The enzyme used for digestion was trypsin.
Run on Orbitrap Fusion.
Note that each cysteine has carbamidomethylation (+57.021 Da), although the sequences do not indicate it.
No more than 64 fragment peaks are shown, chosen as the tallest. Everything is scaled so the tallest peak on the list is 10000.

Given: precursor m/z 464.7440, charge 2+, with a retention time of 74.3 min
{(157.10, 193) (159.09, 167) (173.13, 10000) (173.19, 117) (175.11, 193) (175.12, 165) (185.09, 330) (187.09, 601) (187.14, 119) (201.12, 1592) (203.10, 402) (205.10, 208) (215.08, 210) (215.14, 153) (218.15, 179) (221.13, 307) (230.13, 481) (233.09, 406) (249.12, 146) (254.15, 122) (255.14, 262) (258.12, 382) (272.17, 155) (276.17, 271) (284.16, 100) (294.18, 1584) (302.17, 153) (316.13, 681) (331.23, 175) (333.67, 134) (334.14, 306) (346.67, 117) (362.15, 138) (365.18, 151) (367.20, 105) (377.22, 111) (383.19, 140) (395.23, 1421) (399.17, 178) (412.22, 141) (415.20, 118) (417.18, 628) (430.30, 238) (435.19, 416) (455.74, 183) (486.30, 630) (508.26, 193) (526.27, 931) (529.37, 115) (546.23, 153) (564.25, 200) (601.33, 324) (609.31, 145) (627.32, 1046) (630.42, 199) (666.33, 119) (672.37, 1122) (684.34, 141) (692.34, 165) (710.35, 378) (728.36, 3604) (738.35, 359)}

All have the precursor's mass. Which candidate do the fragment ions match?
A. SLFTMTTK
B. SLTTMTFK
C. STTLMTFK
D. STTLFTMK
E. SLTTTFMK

The peptide is SLTTMTFK (B). Ion matches (b and y): 2 for A, 7 for B, 3 for C, 1 for D and 5 for E.

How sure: 99%
Fragment assignments:
- a2, 173.13
- y6, 728.36
- b2, 201.12
- y2, 294.18
- y3, 395.23
- y5, 627.32
- y4, 526.27
- TTM-H2O internal, 316.13
- TTMT internal, 435.19
- TM internal, 233.09
- TT internal, 203.10
- y6-H2O, 710.35
- TT-H2O internal, 185.09
- TF-CO internal, 221.13
- TTM internal, 334.14
- y2-H2O, 276.17
- TM-H2O internal, 215.08
- TM-CO internal, 205.10
- TT-CO internal, 175.11
- y4-H2O, 508.26
- precursor-H2O^2, 455.74
- b3, 302.17
- LT internal, 215.14
- TF internal, 249.12
- y5-H2O, 609.31
- y7-H2O^2, 412.22
- LT-CO internal, 187.14
- y3-H2O, 377.22
- b3-H2O, 284.16